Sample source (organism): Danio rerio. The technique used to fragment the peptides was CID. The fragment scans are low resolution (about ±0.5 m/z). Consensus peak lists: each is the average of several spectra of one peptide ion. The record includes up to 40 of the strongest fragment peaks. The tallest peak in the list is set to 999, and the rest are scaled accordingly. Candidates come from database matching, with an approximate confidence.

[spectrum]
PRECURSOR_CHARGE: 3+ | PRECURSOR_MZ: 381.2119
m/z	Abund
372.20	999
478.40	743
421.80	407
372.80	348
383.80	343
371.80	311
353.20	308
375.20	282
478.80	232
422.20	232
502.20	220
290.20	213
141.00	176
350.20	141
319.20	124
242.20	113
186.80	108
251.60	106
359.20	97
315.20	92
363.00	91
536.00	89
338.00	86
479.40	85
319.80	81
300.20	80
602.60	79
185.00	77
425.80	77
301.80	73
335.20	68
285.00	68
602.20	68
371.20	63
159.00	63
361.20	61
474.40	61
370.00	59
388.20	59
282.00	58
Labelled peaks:
290.20  y2 +DR
502.20  y4 +PD
251.60  y4^2
372.20  y6^2 +LK
421.80  y7^2 +V
478.40  y8^2 +L
536.00  y9^2 +D
300.20  b3 +ADL
388.20  y3-17
159.00  a2
371.20  a4
375.20  precursor-18^3
Plausible peptides:
1. ADLVLKPDDR [confident]
Modified residues: none; Calculated monoisotopic mass: 1140.6139 Da; Explained intensity: 47%